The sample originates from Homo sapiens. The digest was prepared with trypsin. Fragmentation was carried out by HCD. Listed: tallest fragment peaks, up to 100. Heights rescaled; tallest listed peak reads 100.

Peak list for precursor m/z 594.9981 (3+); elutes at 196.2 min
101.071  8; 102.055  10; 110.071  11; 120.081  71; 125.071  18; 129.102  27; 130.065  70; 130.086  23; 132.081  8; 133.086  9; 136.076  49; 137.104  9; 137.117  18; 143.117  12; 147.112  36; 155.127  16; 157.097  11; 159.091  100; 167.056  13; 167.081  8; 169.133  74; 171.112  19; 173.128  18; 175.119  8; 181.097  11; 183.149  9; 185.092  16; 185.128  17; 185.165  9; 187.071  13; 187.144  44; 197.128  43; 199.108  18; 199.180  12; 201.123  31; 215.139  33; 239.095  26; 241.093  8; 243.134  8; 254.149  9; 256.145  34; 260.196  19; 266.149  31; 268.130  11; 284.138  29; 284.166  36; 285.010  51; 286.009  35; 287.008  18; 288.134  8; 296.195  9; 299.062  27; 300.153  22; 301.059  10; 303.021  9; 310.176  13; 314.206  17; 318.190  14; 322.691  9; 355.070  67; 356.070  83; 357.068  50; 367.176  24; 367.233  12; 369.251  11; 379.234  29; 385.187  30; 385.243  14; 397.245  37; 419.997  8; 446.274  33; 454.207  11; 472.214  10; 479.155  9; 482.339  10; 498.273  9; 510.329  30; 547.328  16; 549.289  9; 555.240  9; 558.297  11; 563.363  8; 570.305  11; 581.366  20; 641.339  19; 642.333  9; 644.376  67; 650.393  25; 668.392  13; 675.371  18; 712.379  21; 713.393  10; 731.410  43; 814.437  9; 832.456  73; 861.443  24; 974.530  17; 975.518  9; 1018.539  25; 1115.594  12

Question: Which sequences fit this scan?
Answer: PVSLLASPWTSPTWLK (prob. 99%)

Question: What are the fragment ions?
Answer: y1-H2O (129.102), y1-NH3 (130.086), y1 (147.112), imm W (159.091), a2 (169.133), b2 (197.128), y2 (260.196), b3-H2O (266.149), int(SLL-H2O) (296.195), int(SLL) (314.206), y5^2 (322.691), int(PWT-H2O) (367.176), a4 (369.251), b4-H2O (379.234), int(PWT) (385.187), int(SLLA) (385.243), b4 (397.245), y3 (446.274), int(PTWL) (498.273), b5 (510.329), y4 (547.328), y9-H2O^2 (549.289), y9^2 (558.297), b6-H2O (563.363), b6 (581.366), y5 (644.376), b7-H2O (650.393), b7 (668.392), y6-H2O (713.393), y6 (731.410), y7-H2O (814.437), y7 (832.456), y8 (1018.539), y9 (1115.594)

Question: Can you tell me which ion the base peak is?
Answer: The signal at m/z 159.091 corresponds to imm W, namely the immonium ion of tryptophan.

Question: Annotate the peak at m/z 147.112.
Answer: m/z 147.112 corresponds to y1, i.e. the last residue (K), charge 1+.